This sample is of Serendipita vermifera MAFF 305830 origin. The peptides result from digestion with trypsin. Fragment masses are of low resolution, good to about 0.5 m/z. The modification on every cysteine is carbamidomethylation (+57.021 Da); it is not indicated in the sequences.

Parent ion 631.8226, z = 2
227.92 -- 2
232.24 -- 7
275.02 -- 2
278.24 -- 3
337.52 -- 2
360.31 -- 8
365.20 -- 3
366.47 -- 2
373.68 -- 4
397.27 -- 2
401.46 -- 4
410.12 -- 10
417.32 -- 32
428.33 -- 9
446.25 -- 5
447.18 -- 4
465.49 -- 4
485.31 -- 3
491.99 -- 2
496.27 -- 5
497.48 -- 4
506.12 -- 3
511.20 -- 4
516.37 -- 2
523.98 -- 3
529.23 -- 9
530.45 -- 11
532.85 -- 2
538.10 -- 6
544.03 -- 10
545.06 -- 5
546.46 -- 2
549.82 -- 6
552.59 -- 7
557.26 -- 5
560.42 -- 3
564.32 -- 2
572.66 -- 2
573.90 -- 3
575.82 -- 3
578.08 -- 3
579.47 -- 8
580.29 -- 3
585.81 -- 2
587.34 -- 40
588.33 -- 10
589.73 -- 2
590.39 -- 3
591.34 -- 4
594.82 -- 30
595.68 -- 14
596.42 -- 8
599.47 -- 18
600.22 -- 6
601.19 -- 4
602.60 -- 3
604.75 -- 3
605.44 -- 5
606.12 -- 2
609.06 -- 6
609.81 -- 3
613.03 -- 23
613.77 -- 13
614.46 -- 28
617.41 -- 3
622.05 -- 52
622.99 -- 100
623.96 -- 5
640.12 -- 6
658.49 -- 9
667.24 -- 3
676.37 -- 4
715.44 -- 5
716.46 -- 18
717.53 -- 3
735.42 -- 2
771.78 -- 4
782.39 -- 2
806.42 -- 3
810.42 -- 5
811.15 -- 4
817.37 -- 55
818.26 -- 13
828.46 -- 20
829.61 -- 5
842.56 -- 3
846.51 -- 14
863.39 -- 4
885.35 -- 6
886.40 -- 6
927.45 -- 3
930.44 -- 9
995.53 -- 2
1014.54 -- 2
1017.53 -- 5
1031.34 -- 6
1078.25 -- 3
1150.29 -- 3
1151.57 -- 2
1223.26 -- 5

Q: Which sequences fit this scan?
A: TGSSITEGIGQGR, very high, 99%

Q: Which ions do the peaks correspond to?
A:
622.99: precursor-H2O++
817.37: y8+
587.34: y6+
417.32: y4+
828.46: b9-H2O+
716.46: y7+
846.51: b9+
818.26: y8+ 13C
530.45: y5+
588.33: y6+ 13C
544.03: y11-H2O++
930.44: y9+
658.49: b7-H2O+
428.33: b5-H2O+
360.31: y3+
232.24: y2+
715.44: b8-H2O+
446.25: b5+
1017.53: y10+
829.61: b9-H2O+ 13C
676.37: b7+
717.53: y7+ 13C
1014.54: b11-NH3+

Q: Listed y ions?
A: y2, y3, y4, y5, y6, y7, y8, y9 and y10.

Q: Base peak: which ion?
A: The ion precursor-H2O++ gives the peak at m/z 622.99; it corresponds to the whole peptide after loss of water.